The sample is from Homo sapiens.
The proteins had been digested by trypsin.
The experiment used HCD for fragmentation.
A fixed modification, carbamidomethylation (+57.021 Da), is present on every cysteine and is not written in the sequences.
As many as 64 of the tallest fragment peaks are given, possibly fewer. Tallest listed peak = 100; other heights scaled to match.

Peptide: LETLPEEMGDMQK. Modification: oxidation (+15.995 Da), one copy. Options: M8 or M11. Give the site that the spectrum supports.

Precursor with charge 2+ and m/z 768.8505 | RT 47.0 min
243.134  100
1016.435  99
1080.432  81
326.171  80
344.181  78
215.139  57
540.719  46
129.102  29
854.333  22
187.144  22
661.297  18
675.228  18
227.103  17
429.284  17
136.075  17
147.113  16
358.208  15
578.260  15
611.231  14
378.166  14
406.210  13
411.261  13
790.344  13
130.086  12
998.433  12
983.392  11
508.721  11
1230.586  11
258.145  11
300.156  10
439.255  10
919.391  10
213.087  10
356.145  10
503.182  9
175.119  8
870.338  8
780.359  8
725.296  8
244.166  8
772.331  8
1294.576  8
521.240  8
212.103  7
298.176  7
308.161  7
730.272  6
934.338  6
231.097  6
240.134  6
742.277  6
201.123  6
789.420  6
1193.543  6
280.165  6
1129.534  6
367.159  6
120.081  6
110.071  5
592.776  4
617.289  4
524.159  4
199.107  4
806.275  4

The peptide is LETLPEEM[+15.9949]GDMQK; the site is M8. When tested against y3 at 406.210, y4 at 521.240 and y5 at 578.260, the placement at M8 holds and the placement at M11 does not.

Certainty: 99%
Explained peaks:
  243.134 b2
  1016.435 y9-64
  1080.432 y9
  326.171 b3-18
  344.181 b3
  215.139 a2
  540.719 y9(2+)
  129.102 y1-18
  854.333 y7
  661.297 y6-64
  675.228 internal PEEM[+15.9949]GD
  227.103 internal PE
  147.113 y1
  578.260 y5
  406.210 y3
  790.344 y7-64
  130.086 y1-17
  983.392 y8
  508.721 y9-64(2+)
  258.145 y2-17
  439.255 b4-18
  213.087 internal ET-18
  356.145 internal PEE
  503.182 internal PEEM[+15.9949]
  725.296 y6
  1294.576 y11
  521.240 y4
  231.097 internal ET
  199.107 internal PE-28